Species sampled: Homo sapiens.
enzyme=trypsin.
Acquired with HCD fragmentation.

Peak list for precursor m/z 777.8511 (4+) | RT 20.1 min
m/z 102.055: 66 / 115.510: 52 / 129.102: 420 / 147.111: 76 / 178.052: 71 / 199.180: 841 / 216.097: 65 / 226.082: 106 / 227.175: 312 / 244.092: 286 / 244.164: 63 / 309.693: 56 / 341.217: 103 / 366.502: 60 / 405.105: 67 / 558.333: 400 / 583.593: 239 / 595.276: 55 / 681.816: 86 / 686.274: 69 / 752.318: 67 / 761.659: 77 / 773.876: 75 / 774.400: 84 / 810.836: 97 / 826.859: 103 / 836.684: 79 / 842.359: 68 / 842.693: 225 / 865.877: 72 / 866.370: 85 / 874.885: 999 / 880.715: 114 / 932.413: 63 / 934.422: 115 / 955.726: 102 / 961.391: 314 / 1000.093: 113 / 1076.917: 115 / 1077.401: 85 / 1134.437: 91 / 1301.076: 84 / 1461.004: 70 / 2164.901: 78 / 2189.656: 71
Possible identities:
1. LLNENPFKC[Carbamidomethyl]EDPC[Carbamidomethyl]EGENKC[Carbamidomethyl]SEPRASK | 90%
Elemental formula: C127H202N38O47S3; Calculated mass: 3107.3747 Da; Intensity explained: 72%; Bonds covered: 11 of 25; From protein: A-kinase anchor protein 4 (AKAP4, Q5JQC9); Protein positions: 637-662; Protein's organism: Homo sapiens; Measured neutral mass: 3107.375 Da; Stretches of unproven order: E4-N5, P6-K8, C9-E10, P12-E14, G15-K18, S20-E21, P22-S25
Fragment matches: 102.055 = Imm-E | 129.102 = y1-H2O | 147.111 = y1 | 199.180 = a2 | 216.097 = int. NE-CO | 226.082 = int. NE-H2O | 227.175 = b2 | 244.092 = int. NE | 341.217 = b3 | 405.105 = int. C[Carbamidomethyl]ED | 558.333 = y5 | 583.593 = y15 3+ | 681.816 = y12 2+ | 774.400 = y7 | 842.359 = y21 3+ | 865.877 = y15-H2O 2+ | 866.370 = y15-NH3 2+ | 874.885 = y15 2+ | 932.413 = y16 2+ | 934.422 = y8 | 961.391 = y24 3+ | 1076.917 = y18 2+